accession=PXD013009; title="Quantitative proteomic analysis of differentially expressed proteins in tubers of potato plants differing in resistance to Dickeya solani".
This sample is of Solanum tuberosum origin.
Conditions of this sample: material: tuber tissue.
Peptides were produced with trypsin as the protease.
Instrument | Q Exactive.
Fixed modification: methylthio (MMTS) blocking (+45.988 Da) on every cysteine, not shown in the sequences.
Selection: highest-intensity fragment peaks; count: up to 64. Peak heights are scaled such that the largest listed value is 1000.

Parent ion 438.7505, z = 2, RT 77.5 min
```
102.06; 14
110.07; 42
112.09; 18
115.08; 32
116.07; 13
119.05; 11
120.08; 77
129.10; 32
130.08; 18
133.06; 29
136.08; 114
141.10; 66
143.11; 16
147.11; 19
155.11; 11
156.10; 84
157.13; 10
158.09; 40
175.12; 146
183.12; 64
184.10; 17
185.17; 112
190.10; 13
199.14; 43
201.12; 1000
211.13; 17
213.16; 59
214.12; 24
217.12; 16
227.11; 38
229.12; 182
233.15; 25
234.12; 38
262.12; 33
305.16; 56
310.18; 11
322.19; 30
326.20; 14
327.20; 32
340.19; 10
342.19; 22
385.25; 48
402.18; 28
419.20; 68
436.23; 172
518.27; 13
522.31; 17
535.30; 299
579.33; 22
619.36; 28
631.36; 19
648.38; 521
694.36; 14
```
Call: DILVNFR
Reliability: firm, 98%
Formula: C40H65N11O11
Calculated monoisotopic mass: 875.4865 Da
Error: -0.1 ppm
Backbone bonds with an ion: 5 of 6
Protein match: Phospholipase D (KY290_030492, A0ABQ7UNR5)
Taxon: Solanum tuberosum
Residues the ladder does not order: D1-I2
Matched peaks:
```
102.06; 14 = ?
110.07; 42 = ?
112.09; 18 = immonium R-NH3
115.08; 32 = ?
116.07; 13 = ?
119.05; 11 = ?
120.08; 77 = immonium F
129.10; 32 = ?
130.08; 18 = ?
133.06; 29 = ?
136.08; 114 = ?
141.10; 66 = ?
143.11; 16 = ?
147.11; 19 = ?
155.11; 11 = ?
156.10; 84 = ?
157.13; 10 = ?
158.09; 40 = y1-NH3+
175.12; 146 = y1+
183.12; 64 = ?
184.10; 17 = ?
185.17; 112 = int(LV-CO)
190.10; 13 = ?
199.14; 43 = ?
201.12; 1000 = a2+
211.13; 17 = ?
213.16; 59 = int(LV)
214.12; 24 = ?
217.12; 16 = ?
227.11; 38 = ?
229.12; 182 = b2+
233.15; 25 = ?
234.12; 38 = ?
262.12; 33 = ?
305.16; 56 = y2-NH3+
310.18; 11 = ?
322.19; 30 = y2+
326.20; 14 = ?
327.20; 32 = int(LVN)
340.19; 10 = ?
342.19; 22 = ?
385.25; 48 = ?
402.18; 28 = ?
419.20; 68 = y3-NH3+
436.23; 172 = y3+
518.27; 13 = y4-NH3+
522.31; 17 = ?
535.30; 299 = y4+
579.33; 22 = ?
619.36; 28 = ?
631.36; 19 = y5-NH3+
648.38; 521 = y5+
694.36; 14 = ?
```